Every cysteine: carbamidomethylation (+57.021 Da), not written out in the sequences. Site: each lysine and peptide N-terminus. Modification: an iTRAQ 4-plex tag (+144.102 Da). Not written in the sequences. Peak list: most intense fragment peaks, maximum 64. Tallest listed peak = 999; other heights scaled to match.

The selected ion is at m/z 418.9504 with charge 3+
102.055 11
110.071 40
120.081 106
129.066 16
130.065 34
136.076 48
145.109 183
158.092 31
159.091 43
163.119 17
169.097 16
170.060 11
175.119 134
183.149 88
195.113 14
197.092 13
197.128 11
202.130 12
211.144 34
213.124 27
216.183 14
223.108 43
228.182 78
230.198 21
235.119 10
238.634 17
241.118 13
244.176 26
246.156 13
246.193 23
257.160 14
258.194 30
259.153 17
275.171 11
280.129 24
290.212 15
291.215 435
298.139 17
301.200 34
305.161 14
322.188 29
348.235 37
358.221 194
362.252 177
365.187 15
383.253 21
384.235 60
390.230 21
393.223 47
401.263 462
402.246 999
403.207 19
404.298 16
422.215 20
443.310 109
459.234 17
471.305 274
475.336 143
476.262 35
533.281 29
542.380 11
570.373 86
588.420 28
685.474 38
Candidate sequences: {"VNIVPILAK": "high", "VNIVPLIAK": "very low"}
These differ only by I and L, which have the same mass.
Modified residues: only the fixed ones; Monoisotopic mass: 1253.8315 Da; Matched intensity: 37%; Cleavages seen: 8 of 8; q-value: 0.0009; Order not shown by the fragments: none
Peak annotations (top candidate):
291.215  y1
471.305  b3
358.221  b2
145.109  whole tag
362.252  y2
475.336  y3
443.310  a3
570.373  b4
685.474  y5
588.420  y4
244.176  b1
216.183  a1
542.380  a4

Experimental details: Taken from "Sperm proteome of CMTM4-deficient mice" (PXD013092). Sample organism: Mus musculus. The digesting enzyme was trypsin. Acquired on Q Exactive.